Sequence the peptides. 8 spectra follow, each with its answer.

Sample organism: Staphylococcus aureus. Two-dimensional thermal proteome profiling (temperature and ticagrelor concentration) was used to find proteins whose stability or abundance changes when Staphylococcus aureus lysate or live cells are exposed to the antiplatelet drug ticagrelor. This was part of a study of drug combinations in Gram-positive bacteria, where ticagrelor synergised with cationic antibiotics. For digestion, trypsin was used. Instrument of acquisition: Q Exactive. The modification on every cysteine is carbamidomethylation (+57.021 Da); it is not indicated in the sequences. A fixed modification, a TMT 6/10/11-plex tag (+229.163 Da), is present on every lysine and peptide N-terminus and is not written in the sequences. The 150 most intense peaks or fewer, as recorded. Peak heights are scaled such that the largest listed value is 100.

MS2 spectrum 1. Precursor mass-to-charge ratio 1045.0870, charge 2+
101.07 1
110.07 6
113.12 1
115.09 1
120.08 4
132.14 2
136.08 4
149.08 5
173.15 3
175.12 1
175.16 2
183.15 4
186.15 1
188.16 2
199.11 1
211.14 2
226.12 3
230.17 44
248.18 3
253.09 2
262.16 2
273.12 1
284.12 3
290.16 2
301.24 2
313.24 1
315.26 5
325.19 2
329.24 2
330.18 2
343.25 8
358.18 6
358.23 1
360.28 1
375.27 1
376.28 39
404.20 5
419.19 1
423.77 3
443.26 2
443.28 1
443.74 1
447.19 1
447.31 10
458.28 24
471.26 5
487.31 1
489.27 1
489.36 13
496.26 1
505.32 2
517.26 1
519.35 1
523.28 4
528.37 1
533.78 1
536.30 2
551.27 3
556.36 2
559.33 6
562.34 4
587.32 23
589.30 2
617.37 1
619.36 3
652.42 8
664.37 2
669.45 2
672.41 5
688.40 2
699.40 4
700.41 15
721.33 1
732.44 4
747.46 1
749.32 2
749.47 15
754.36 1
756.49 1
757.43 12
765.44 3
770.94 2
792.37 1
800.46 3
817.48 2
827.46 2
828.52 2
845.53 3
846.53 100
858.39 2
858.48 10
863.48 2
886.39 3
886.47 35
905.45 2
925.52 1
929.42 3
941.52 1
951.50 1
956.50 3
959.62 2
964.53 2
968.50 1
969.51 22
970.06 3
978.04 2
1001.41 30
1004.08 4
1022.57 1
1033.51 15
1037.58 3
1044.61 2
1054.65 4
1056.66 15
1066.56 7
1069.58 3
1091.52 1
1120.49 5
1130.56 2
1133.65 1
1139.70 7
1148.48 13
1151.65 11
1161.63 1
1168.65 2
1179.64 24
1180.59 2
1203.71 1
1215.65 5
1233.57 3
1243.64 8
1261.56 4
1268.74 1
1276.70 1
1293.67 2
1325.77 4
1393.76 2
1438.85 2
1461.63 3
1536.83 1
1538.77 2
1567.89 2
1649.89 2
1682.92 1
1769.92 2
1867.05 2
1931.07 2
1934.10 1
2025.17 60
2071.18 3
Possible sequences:
- LDELGEM(+15.99)PLPPYIK, 0.99
Interpreted peaks: [(376.28, "y1"), (489.36, "y2"), (652.42, "y3"), (749.47, "y4"), (846.53, "y5"), (959.62, "y6"), (1056.66, "y7"), (1203.71, "y8"), (343.25, "b1"), (458.28, "b2"), (587.32, "b3"), (700.41, "b4"), (757.43, "b5"), (886.47, "b6"), (1033.51, "b7"), (1130.56, "b8"), (1243.64, "b9"), (732.44, "y4-NH3"), (1139.70, "y8-CH4SO"), (1268.74, "y9-CH4SO"), (1325.77, "y10-CH4SO"), (1438.85, "y11-CH4SO"), (1567.89, "y12-CH4SO"), (1682.92, "y13-CH4SO"), (969.51, "b7-CH4SO"), (1066.56, "b8-CH4SO"), (1179.64, "b9-CH4SO"), (1276.70, "b10-CH4SO"), (1649.89, "b13-CH4SO"), (315.26, "a1"), (559.33, "a3"), (672.41, "a4"), (858.48, "a6"), (1215.65, "a9"), (183.15, "internal PL-CO"), (211.14, "internal PL"), (358.18, "internal M(+15.99)PL"), (447.19, "internal LGEM(+15.99)"), (471.26, "internal LPPY"), (136.08, "Y immonium"), (230.17, "tag ion")]

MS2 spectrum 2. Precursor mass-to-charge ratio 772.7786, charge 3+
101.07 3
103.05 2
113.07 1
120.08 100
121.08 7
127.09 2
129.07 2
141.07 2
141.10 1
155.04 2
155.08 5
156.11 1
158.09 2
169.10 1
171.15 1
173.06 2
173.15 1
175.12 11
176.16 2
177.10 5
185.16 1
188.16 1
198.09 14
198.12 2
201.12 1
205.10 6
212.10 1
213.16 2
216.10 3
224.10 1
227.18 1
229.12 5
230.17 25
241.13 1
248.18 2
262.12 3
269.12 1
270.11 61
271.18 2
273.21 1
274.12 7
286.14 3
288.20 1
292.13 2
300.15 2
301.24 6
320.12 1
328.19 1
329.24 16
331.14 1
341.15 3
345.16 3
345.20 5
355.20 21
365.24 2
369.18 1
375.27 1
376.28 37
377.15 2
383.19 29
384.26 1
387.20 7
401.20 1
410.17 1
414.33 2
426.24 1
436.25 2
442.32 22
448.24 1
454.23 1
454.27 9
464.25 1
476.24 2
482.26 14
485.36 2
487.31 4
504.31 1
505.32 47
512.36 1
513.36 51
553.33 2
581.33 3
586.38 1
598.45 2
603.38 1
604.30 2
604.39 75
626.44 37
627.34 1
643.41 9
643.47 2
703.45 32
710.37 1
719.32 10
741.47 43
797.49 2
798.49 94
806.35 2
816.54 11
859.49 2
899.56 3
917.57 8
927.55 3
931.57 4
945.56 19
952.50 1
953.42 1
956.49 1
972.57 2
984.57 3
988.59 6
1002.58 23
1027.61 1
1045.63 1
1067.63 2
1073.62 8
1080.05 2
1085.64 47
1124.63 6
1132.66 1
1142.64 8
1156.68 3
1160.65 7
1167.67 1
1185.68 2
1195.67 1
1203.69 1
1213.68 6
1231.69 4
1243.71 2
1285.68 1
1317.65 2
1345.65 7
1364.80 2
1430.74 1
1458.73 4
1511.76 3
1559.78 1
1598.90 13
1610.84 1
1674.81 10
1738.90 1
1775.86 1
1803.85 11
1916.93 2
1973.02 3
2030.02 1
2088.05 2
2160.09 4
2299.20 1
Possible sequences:
- VIAIDGFGASAPGDLVVEK, 0.99
Interpreted peaks: [(376.28, "y1"), (505.32, "y2"), (604.39, "y3"), (703.45, "y4"), (816.54, "y5"), (931.57, "y6"), (988.59, "y7"), (1085.64, "y8"), (1156.68, "y9"), (1243.71, "y10"), (329.24, "b1"), (442.32, "b2"), (513.36, "b3"), (626.44, "b4"), (741.47, "b5"), (798.49, "b6"), (945.56, "b7"), (1002.58, "b8"), (1073.62, "b9"), (1160.65, "b10"), (1231.69, "b11"), (487.31, "y2-H2O"), (586.38, "y3-H2O"), (1067.63, "y8-H2O"), (927.55, "b7-H2O"), (984.57, "b8-H2O"), (1142.64, "b10-H2O"), (1213.68, "b11-H2O"), (301.24, "a1"), (414.33, "a2"), (485.36, "a3"), (598.45, "a4"), (917.57, "a7"), (1045.63, "a9"), (1132.66, "a10"), (1203.69, "a11"), (101.07, "internal GA-CO"), (127.09, "internal PG-CO"), (129.07, "internal GA"), (141.10, "internal AP-CO"), (155.08, "internal PG"), (169.10, "internal AP"), (173.06, "internal DG"), (177.10, "internal GF-CO"), (185.16, "internal LV-CO"), (198.09, "internal GAS-H2O"), (201.12, "internal ID-CO"), (205.10, "internal GF"), (213.16, "internal LV"), (216.10, "internal GAS"), (229.12, "internal ID"), (262.12, "internal GFG"), (270.11, "internal PGD"), (286.14, "internal IDG"), (300.15, "internal AID"), (320.12, "internal DGF"), (328.19, "internal DLV"), (341.15, "internal APGD"), (377.15, "internal DGFG"), (383.19, "internal PGDL"), (482.26, "internal PGDLV"), (581.33, "internal PGDLVV"), (120.08, "F immonium"), (230.17, "tag ion"), (121.08, "F immonium iso1")]

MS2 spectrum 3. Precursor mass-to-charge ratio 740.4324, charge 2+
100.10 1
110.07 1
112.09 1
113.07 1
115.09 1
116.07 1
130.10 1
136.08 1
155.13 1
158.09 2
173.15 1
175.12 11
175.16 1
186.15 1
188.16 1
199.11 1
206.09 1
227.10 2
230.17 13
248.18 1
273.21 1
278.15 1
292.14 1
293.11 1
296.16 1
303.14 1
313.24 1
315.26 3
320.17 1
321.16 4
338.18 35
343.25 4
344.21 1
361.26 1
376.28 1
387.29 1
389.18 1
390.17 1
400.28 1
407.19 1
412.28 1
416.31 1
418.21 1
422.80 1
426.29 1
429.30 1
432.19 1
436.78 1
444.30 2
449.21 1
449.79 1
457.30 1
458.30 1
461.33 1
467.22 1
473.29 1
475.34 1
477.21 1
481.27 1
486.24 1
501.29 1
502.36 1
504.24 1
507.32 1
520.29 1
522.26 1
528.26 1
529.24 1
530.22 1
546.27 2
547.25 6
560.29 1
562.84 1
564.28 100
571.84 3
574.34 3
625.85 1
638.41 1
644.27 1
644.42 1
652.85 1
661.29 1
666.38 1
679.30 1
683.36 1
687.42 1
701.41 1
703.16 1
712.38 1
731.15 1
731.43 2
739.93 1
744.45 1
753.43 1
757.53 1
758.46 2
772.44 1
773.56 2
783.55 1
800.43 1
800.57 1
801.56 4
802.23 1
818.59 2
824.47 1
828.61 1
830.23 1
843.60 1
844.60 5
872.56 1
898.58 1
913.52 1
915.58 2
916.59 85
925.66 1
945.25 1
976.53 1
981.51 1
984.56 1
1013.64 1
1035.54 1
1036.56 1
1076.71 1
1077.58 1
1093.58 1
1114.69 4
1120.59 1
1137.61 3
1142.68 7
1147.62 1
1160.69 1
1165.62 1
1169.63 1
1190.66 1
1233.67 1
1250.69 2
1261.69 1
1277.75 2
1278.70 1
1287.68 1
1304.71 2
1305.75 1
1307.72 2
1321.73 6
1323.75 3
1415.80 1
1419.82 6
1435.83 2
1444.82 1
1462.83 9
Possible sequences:
- LTKDPEYR, 0.99
Interpreted peaks: [(175.12, "y1"), (338.18, "y2"), (467.22, "y3"), (564.28, "y4"), (679.30, "y5"), (1036.56, "y6"), (1137.61, "y7"), (343.25, "b1"), (444.30, "b2"), (801.56, "b3"), (916.59, "b4"), (1013.64, "b5"), (507.32, "b5++"), (1142.68, "b6"), (571.84, "b6++"), (1305.75, "b7"), (158.09, "y1-NH3"), (320.17, "y2-H2O"), (321.16, "y2-NH3"), (449.21, "y3-H2O"), (546.27, "y4-H2O"), (547.25, "y4-NH3"), (661.29, "y5-H2O"), (1120.59, "y7-NH3"), (426.29, "b2-H2O"), (783.55, "b3-H2O"), (898.58, "b4-H2O"), (449.79, "b4-H2O++"), (562.84, "b6-H2O++"), (315.26, "a1"), (416.31, "a2"), (773.56, "a3"), (1114.69, "a6"), (1277.75, "a7"), (731.43, "precursor-H2O++"), (199.11, "internal PE-CO"), (227.10, "internal PE"), (293.11, "internal EY"), (390.17, "internal PEY"), (473.29, "internal KD"), (574.34, "internal TKD"), (112.09, "R-NH3 immonium"), (136.08, "Y immonium"), (230.17, "tag ion")]

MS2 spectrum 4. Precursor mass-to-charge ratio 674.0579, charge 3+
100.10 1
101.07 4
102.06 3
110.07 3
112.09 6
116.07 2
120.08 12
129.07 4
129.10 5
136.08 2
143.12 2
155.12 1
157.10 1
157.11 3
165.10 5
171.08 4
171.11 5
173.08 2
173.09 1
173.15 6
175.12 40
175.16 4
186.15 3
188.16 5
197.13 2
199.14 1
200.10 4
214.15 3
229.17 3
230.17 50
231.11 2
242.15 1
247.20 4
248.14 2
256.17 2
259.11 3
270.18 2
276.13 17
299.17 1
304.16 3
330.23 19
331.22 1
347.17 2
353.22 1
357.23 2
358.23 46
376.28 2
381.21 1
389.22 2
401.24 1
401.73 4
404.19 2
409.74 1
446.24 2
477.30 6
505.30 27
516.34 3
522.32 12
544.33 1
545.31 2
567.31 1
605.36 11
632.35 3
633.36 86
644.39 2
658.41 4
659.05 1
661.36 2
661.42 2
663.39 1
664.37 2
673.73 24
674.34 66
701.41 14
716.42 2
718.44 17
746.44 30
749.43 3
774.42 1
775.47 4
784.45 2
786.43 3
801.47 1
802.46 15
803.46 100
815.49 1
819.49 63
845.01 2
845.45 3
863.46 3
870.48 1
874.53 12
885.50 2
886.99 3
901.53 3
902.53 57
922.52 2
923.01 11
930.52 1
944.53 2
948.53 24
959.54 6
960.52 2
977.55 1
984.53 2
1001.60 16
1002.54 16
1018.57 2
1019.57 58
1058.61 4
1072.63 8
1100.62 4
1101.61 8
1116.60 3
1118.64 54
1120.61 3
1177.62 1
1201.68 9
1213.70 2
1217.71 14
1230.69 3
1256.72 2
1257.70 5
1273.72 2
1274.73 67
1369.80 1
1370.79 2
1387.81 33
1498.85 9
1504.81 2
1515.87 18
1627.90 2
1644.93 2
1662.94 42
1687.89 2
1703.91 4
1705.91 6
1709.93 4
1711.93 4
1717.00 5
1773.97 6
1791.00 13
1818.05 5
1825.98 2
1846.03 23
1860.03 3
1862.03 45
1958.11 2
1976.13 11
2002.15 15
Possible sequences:
- QFQIGVVAETGKER, 0.99
Interpreted peaks: [(175.12, "y1"), (304.16, "y2"), (661.42, "y3"), (331.22, "y3++"), (718.44, "y4"), (819.49, "y5"), (948.53, "y6"), (1019.57, "y7"), (1118.64, "y8"), (1217.71, "y9"), (1274.73, "y10"), (1387.81, "y11"), (1515.87, "y12"), (1662.94, "y13"), (358.23, "b1"), (505.30, "b2"), (633.36, "b3"), (746.44, "b4"), (803.46, "b5"), (902.53, "b6"), (1001.60, "b7"), (1072.63, "b8"), (1201.68, "b9"), (1717.00, "b12"), (157.11, "y1-H2O"), (644.39, "y3-NH3"), (701.41, "y4-NH3"), (802.46, "y5-NH3"), (401.24, "y5-H2O++"), (401.73, "y5-NH3++"), (930.52, "y6-H2O"), (1002.54, "y7-NH3"), (1100.62, "y8-H2O"), (1101.61, "y8-NH3"), (1256.72, "y10-H2O"), (1257.70, "y10-NH3"), (1369.80, "y11-H2O"), (1370.79, "y11-NH3"), (1498.85, "y12-NH3"), (749.43, "y12-H2O++"), (1644.93, "y13-H2O"), (786.43, "b5-NH3"), (885.50, "b6-NH3"), (330.23, "a1"), (477.30, "a2"), (605.36, "a3"), (775.47, "a5"), (874.53, "a6"), (129.10, "internal GV-CO"), (143.12, "internal IG-CO"), (157.10, "internal GV"), (171.11, "internal IG"), (199.14, "internal VV"), (214.15, "internal QI-CO"), (242.15, "internal QI"), (248.14, "internal FQ-CO"), (256.17, "internal GVV"), (270.18, "internal IGV"), (276.13, "internal FQ"), (299.17, "internal QIG"), (389.22, "internal FQI"), (446.24, "internal FQIG"), (516.34, "internal TGK"), (544.33, "internal GKE"), (101.07, "Q immonium"), (102.06, "E immonium"), (112.09, "R-NH3 immonium"), (120.08, "F immonium"), (230.17, "tag ion")]

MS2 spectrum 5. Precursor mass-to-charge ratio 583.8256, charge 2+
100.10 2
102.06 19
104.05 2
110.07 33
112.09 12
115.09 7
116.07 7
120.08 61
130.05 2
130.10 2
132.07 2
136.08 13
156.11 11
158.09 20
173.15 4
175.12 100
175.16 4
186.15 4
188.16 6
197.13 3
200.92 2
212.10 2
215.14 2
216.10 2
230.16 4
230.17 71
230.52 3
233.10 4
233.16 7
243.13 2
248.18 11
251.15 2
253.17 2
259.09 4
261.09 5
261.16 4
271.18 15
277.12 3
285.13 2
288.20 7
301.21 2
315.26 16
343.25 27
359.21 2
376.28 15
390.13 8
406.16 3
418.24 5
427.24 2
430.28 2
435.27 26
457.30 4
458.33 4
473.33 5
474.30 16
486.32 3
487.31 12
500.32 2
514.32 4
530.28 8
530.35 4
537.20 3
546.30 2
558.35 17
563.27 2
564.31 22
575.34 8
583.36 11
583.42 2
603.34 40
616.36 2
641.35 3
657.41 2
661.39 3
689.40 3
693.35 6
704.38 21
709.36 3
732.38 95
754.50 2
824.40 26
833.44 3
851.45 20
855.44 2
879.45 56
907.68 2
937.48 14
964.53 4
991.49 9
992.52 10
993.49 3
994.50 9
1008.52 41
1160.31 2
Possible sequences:
- LMEEFLR, 0.99
Interpreted peaks: [(175.12, "y1"), (288.20, "y2"), (435.27, "y3"), (564.31, "y4"), (693.35, "y5"), (824.40, "y6"), (343.25, "b1"), (474.30, "b2"), (603.34, "b3"), (732.38, "b4"), (879.45, "b5"), (158.09, "y1-NH3"), (271.18, "y2-NH3"), (418.24, "y3-NH3"), (546.30, "y4-H2O"), (315.26, "a1"), (575.34, "a3"), (704.38, "a4"), (851.45, "a5"), (233.10, "internal ME-CO"), (233.16, "internal FL-CO"), (259.09, "internal EE"), (261.09, "internal ME"), (261.16, "internal FL"), (277.12, "internal EF"), (390.13, "internal MEE"), (406.16, "internal EEF"), (537.20, "internal MEEF"), (102.06, "E immonium"), (104.05, "M immonium"), (112.09, "R-NH3 immonium"), (120.08, "F immonium"), (230.17, "tag ion")]

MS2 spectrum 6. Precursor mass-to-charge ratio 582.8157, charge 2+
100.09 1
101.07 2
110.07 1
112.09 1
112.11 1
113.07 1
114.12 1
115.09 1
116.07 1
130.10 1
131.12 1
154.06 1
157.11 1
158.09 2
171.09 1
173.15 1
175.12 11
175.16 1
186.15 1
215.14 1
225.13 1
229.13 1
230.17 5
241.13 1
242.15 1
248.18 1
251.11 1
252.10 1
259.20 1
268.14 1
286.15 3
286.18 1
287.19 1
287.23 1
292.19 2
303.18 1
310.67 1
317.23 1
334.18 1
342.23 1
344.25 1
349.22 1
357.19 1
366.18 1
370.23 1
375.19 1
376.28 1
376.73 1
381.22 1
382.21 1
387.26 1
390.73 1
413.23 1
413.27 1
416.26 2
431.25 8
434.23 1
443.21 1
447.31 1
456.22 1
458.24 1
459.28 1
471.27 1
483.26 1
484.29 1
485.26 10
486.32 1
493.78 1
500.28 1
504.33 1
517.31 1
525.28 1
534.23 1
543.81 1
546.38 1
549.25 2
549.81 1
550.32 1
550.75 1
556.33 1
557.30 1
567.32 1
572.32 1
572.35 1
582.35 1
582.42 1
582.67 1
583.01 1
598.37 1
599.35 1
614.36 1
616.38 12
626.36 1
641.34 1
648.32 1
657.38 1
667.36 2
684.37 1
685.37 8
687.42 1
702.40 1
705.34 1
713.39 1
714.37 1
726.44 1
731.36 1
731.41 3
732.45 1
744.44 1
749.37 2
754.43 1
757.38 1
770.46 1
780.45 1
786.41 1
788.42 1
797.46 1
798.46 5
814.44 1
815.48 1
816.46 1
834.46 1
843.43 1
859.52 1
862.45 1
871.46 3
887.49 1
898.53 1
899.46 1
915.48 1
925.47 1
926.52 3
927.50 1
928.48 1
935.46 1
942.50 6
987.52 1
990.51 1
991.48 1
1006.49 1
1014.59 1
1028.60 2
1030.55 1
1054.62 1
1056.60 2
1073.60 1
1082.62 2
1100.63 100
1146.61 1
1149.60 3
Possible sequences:
- GM(+15.99)DVTLQR, 0.99
Interpreted peaks: [(175.12, "y1"), (303.18, "y2"), (416.26, "y3"), (517.31, "y4"), (616.38, "y5"), (731.41, "y6"), (287.19, "b1"), (434.23, "b2"), (549.25, "b3"), (648.32, "b4"), (749.37, "b5"), (862.45, "b6"), (990.51, "b7"), (157.11, "y1-H2O"), (158.09, "y1-NH3"), (286.15, "y2-NH3"), (500.28, "y4-NH3"), (598.37, "y5-H2O"), (599.35, "y5-NH3"), (713.39, "y6-H2O"), (714.37, "y6-NH3"), (814.44, "y7-CH4SO"), (370.23, "b2-CH4SO"), (485.26, "b3-CH4SO"), (685.37, "b5-CH4SO"), (731.36, "b5-H2O"), (798.46, "b6-CH4SO"), (926.52, "b7-CH4SO"), (259.20, "a1"), (834.46, "a6"), (101.07, "Q immonium"), (112.09, "R-NH3 immonium"), (230.17, "tag ion")]

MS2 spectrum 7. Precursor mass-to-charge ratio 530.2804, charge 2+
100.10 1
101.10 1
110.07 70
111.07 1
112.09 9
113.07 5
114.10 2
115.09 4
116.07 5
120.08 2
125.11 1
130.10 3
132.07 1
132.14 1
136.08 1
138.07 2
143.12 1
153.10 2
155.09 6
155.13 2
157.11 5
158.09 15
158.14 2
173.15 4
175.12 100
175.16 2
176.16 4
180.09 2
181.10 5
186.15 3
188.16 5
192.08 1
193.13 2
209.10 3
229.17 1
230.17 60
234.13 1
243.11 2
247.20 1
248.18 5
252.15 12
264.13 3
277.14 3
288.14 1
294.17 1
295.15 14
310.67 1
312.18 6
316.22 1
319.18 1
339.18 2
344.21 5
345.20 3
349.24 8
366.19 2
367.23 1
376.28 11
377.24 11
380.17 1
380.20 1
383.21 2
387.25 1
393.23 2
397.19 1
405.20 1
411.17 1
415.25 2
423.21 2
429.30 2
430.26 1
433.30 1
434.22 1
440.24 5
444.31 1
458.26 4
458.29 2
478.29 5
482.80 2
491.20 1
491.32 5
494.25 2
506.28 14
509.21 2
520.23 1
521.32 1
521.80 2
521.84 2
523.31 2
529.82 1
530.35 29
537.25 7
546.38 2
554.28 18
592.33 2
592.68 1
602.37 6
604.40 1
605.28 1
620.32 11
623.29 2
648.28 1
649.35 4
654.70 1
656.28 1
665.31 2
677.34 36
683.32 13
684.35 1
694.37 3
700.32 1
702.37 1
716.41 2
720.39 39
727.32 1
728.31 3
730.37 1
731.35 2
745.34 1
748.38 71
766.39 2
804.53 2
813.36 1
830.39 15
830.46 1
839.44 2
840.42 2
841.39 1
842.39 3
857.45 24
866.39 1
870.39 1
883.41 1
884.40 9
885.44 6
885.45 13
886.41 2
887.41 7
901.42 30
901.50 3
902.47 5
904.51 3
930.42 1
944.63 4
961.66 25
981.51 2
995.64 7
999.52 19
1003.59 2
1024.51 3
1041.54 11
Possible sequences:
- FENGAHR, 0.99
Interpreted peaks: [(175.12, "y1"), (312.18, "y2"), (383.21, "y3"), (440.24, "y4"), (554.28, "y5"), (683.32, "y6"), (377.24, "b1"), (506.28, "b2"), (620.32, "b3"), (677.34, "b4"), (748.38, "b5"), (885.44, "b6"), (157.11, "y1-H2O"), (158.09, "y1-NH3"), (294.17, "y2-H2O"), (295.15, "y2-NH3"), (366.19, "y3-NH3"), (423.21, "y4-NH3"), (537.25, "y5-NH3"), (665.31, "y6-H2O"), (730.37, "b5-H2O"), (731.35, "b5-NH3"), (434.22, "b6-H2O++"), (349.24, "a1"), (478.29, "a2"), (592.33, "a3"), (649.35, "a4"), (720.39, "a5"), (857.45, "a6"), (209.10, "internal AH"), (243.11, "internal NGA"), (380.17, "internal NGAH"), (110.07, "H immonium"), (112.09, "R-NH3 immonium"), (120.08, "F immonium"), (230.17, "tag ion"), (111.07, "H immonium iso1")]

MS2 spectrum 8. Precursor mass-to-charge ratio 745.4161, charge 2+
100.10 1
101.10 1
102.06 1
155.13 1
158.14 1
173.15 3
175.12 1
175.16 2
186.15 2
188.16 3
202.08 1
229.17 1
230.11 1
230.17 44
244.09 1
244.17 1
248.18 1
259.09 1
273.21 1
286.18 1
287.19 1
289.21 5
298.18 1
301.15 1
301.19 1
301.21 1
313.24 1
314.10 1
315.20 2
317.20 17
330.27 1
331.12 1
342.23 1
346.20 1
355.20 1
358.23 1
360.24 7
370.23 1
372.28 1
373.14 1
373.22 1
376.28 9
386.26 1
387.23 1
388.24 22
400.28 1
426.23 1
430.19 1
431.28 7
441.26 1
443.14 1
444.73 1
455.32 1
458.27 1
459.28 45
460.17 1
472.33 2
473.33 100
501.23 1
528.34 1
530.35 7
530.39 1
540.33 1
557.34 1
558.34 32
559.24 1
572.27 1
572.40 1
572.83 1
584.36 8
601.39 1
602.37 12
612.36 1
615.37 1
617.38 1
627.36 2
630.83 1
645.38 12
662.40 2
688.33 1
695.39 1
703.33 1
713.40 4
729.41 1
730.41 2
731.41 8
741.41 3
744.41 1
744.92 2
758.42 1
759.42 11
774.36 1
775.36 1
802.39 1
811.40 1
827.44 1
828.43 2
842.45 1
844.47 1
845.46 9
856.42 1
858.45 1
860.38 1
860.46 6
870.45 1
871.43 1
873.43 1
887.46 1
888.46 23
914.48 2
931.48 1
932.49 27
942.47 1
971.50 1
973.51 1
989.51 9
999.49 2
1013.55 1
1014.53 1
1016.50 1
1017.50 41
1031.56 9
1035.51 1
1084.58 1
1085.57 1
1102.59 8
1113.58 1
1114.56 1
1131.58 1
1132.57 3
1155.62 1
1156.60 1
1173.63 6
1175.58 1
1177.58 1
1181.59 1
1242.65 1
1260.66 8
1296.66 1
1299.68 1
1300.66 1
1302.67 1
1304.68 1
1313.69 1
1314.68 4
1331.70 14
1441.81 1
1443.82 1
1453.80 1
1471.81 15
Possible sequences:
- SAAVSNEEPK, 0.99
Interpreted peaks: [(376.28, "y1"), (473.33, "y2"), (602.37, "y3"), (731.41, "y4"), (845.46, "y5"), (932.49, "y6"), (1031.56, "y7"), (1102.59, "y8"), (1173.63, "y9"), (317.20, "b1"), (388.24, "b2"), (459.28, "b3"), (558.34, "b4"), (645.38, "b5"), (759.42, "b6"), (888.46, "b7"), (1017.50, "b8"), (1114.56, "b9"), (455.32, "y2-H2O"), (584.36, "y3-H2O"), (713.40, "y4-H2O"), (827.44, "y5-H2O"), (828.43, "y5-NH3"), (914.48, "y6-H2O"), (1013.55, "y7-H2O"), (1014.53, "y7-NH3"), (1084.58, "y8-H2O"), (1085.57, "y8-NH3"), (1155.62, "y9-H2O"), (1156.60, "y9-NH3"), (370.23, "b2-H2O"), (441.26, "b3-H2O"), (540.33, "b4-H2O"), (627.36, "b5-H2O"), (741.41, "b6-H2O"), (870.45, "b7-H2O"), (871.43, "b7-NH3"), (999.49, "b8-H2O"), (289.21, "a1"), (360.24, "a2"), (431.28, "a3"), (530.35, "a4"), (617.38, "a5"), (860.46, "a7"), (989.51, "a8"), (202.08, "internal SN"), (244.09, "internal NE"), (259.09, "internal EE"), (301.15, "internal VSN"), (331.12, "internal SNE"), (373.14, "internal NEE"), (430.19, "internal VSNE"), (460.17, "internal SNEE"), (102.06, "E immonium"), (230.17, "tag ion")]